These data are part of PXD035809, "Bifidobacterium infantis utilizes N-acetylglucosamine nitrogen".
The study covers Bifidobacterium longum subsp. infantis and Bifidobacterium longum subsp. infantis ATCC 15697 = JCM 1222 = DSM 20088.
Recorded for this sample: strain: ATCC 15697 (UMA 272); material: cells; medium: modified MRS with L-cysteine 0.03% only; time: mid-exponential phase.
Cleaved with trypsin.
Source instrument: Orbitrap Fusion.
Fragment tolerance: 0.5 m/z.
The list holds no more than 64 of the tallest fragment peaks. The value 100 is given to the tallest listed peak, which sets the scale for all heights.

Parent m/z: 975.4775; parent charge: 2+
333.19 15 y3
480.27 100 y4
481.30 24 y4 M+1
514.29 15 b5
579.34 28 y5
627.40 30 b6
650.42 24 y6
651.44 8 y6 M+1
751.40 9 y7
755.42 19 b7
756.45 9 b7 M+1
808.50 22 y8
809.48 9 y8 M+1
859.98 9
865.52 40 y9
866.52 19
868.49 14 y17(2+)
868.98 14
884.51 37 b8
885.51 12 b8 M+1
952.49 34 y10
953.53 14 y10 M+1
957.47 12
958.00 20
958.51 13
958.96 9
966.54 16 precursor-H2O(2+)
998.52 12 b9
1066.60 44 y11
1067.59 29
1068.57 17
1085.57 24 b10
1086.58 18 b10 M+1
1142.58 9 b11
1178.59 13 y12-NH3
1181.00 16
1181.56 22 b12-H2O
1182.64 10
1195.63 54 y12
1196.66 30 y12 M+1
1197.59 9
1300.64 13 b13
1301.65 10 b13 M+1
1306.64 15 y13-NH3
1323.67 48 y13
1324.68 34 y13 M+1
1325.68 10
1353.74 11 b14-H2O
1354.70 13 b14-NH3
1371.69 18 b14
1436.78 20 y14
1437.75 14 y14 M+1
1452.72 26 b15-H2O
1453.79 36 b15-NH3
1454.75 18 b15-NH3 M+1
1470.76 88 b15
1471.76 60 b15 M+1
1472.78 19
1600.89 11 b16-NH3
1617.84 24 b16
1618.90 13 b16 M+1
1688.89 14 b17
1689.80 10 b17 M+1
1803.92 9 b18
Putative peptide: DVLDALQENSGGTAVFADK, 0.99
Molecular formula: C83H132N22O32; Protein: NLPA lipoprotein (Blon_1721, B7GSW7); Species: Bifidobacterium longum; Measured neutral mass: 1948.940 Da; Residues the ladder does not order: D1-V2, L3-A5